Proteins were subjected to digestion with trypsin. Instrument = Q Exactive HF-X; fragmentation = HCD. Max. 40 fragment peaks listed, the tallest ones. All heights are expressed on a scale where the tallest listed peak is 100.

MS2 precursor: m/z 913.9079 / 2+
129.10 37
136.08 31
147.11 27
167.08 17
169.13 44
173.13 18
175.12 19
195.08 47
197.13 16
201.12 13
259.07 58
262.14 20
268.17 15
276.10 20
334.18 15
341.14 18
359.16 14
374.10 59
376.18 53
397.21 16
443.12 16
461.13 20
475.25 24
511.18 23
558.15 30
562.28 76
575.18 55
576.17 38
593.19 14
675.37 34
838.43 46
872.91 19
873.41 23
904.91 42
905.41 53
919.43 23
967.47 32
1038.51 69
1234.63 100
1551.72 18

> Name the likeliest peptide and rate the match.
QM[Oxidation]DSDPVAEYLSVNDK, 99%

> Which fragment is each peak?
y1-H2O+ (129.10), imm. Y (136.08), y1+ (147.11), PV-CO internal (169.13), LS-CO internal (173.13), PV internal (197.13), LS internal (201.12), b2-NH3+ (259.07), y2+ (262.14), PVA internal (268.17), b2+ (276.10), y3-NH3+ (359.16), b3-NH3+ (374.10), y3+ (376.18), PVAE internal (397.21), b4-NH3+ (461.13), y4+ (475.25), y5+ (562.28), b5-H2O+ (575.18), b5-NH3+ (576.17), b5+ (593.19), y6+ (675.37), y7+ (838.43), prec-H2O++ (904.91), prec-H2O++ M+1 (905.41), y8+ (967.47), y9+ (1038.51), y11+ (1234.63), y14+ (1551.72)